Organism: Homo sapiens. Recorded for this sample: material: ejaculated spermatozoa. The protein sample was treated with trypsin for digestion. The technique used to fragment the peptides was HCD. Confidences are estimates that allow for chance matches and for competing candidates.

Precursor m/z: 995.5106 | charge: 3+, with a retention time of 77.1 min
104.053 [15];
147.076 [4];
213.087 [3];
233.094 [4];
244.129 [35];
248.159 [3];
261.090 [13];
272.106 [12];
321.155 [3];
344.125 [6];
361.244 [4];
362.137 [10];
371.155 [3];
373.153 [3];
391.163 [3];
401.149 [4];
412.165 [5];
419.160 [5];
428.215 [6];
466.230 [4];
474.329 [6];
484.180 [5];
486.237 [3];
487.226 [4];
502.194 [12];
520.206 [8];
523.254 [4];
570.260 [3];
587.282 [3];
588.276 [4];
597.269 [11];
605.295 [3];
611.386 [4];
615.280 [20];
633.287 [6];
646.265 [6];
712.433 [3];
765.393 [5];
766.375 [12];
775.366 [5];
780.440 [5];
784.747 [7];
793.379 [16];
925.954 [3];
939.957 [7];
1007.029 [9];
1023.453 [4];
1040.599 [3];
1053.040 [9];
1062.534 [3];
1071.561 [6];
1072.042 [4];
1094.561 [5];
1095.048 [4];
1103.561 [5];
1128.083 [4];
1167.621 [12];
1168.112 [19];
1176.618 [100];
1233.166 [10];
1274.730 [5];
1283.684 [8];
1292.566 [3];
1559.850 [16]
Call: GTMETLPLESQTHPTSPHSLQTHILTK [0.99]
Modifications: none
Molecular formula: C129H210N36O43S
Bond coverage: 14 of 26
Precursor neutral mass: 2983.510 Da
Order not shown by the fragments: G1-E4, S10-H13, P14-S16, P17-H18, S19-Q21, T26-K27
Assignments: y2+ at 248.159, y3+ at 361.244, y4+ at 474.329, y5+ at 611.386, y6+ at 712.433, y9+ at 1040.599, y11+ at 1274.730, y14+ at 1559.850, y14++ at 780.440, y18++ at 1007.029, y19++ at 1071.561, y20++ at 1128.083, y21++ at 1176.618, y22++ at 1233.166, y23++ at 1283.684, b4+ at 419.160, b5+ at 520.206, b6+ at 633.287, y19-H2O++ at 1062.534, y21-H2O++ at 1167.621, y21-NH3++ at 1168.112, b3-H2O+ at 272.106, b4-H2O+ at 401.149, b5-H2O+ at 502.194, b6-H2O+ at 615.280, a4+ at 391.163, a6+ at 605.295, internal TM at 233.094, internal ME at 261.090, internal TME-H2O at 344.125, internal TME at 362.137, imm. M at 104.053